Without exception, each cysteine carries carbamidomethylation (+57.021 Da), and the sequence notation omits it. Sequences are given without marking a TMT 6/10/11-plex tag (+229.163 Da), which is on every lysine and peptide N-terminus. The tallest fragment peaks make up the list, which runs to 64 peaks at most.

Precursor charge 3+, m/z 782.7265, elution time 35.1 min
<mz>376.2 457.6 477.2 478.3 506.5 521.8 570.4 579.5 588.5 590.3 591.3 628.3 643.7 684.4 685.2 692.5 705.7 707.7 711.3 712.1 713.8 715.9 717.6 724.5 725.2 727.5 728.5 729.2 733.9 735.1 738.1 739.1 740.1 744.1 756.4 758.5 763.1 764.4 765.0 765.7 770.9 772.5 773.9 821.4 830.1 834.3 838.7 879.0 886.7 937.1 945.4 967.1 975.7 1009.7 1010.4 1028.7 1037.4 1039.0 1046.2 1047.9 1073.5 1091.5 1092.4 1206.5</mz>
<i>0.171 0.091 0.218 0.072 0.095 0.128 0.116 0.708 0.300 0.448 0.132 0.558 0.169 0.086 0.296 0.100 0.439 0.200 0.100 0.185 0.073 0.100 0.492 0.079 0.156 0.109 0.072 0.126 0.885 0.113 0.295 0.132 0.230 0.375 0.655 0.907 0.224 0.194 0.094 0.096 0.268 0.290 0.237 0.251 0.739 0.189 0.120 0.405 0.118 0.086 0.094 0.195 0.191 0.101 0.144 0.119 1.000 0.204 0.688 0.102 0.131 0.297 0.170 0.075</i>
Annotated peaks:
- y1, 376.2
- y2, 477.2
- y2 13C, 478.3
- b4++, 506.5
- b5-H3PO4++, 521.8
- b6-H3PO4++, 579.5
- y3, 590.3
- y3 13C, 591.3
- b6++, 628.3
- b7-H3PO4++, 643.7
- b8-H3PO4++, 707.7
- b9-H3PO4++, 772.5
- b9++, 821.4
- b10-H3PO4++, 830.1
- y5, 834.3
- b10++, 879.0
- b12-H3PO4++, 937.1
- y12++, 975.7
- y7, 1091.5
- y7 13C, 1092.4
- y8, 1206.5
Proposed peptide: S(ph)QKEEDEQEDLTK
Confidence: almost certain
PTMs: phosphorylation on S1 | Calculated monoisotopic mass: 2345.1608 Da | Precursor mass error: -1.3 ppm | Bond coverage: 9 of 12 | Source protein: SWI/SNF complex subunit SMARCC1 (SMARCC1, Q92922) | Position in protein: 357-369 | Residues the ladder does not order: Q2-E4, E7-Q8

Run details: Origin (species): Homo sapiens. The sample: strain: HEK293T; material: cells; extract: phosphopeptide enrichment (Fe-NTA); fraction: 2. Digestion protease: trypsin. MS instrument: Orbitrap Fusion Lumos | fragmentation: CID. MS2 resolution: low (0.5 m/z tolerance).